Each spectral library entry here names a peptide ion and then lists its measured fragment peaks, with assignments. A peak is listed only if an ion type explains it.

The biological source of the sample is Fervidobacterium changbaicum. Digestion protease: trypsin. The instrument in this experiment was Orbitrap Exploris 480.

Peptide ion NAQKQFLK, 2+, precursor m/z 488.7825
120.081 20 immonium F
129.102 100 y1-H2O
130.086 51 y1-NH3
147.113 92 y1
158.092 72 a2
186.087 19 b2
260.199 18 y2
314.150 19 b3
407.262 16 y3
431.764 15 y7(2+)
480.269 19 precursor-NH3(2+)
518.301 14 y4-NH3
535.326 16 y4
570.304 10 b5
663.424 27 y5
700.347 13 b6-NH3
717.366 12 b6
791.463 17 y6
862.531 13 y7
P(correct): 0.99

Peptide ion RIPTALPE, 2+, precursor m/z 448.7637
129.113 2 a1
148.061 3 y1
227.103 3 y2-H2O
242.196 2 a2
245.113 100 y2
253.167 2 b2-NH3
270.191 4 b2
468.293 3 b4
511.334 8 a5
539.328 29 b5
624.418 51 a6
652.413 43 b6
P(correct): 0.95

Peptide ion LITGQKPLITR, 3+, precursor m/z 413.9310
131.082 4 int. TG-CO
158.092 2 y1-NH3
159.076 9 int. TG
175.119 17 y1
183.149 6 int. PL-CO
186.087 5 int. GQ
187.144 3 int. IT-CO
197.129 1 int. IT-H2O
199.180 65 a2
211.144 5 int. PL
215.139 4 int. IT
227.175 11 b2
257.161 3 int. QK
259.140 5 y2-NH3
269.125 2 int. TGQ-H2O
276.168 7 y2
287.135 12 int. TGQ
300.198 5 y5(2+)
314.184 1 int. GQK
364.244 6 y6(2+)
372.224 2 y3-NH3
389.248 6 y3
419.270 2 y7-H2O(2+)
419.764 3 y7-NH3(2+)
448.273 2 y8-NH3(2+)
456.784 9 y8(2+)
498.304 2 y9-H2O(2+)
498.796 9 y9-NH3(2+)
502.334 6 y4
507.308 37 y9(2+)
563.852 4 y10(2+)
564.354 5 y10(2+) M+1
582.361 3 y5-NH3
599.387 100 y5
727.482 20 y6
912.563 3 y8
P(correct): 0.99